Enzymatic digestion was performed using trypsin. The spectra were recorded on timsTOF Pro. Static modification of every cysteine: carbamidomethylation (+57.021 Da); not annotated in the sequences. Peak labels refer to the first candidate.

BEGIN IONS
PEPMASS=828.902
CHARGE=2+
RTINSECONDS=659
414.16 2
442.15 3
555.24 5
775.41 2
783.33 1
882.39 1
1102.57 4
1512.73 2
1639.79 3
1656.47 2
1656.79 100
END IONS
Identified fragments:
y8: 775.41
y12: 1102.57
y15 +CHI: 1512.73
b4: 442.15
b5 +I: 555.24
b8 +GGN: 783.33
b9 +V: 882.39
precursor: 1656.79
Top candidate: GSCHIGGNVSTNAGGLR (90%)
Matched intensity: 95%; Bonds covered: 5 of 16; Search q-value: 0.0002; Observed mass: 1655.789 Da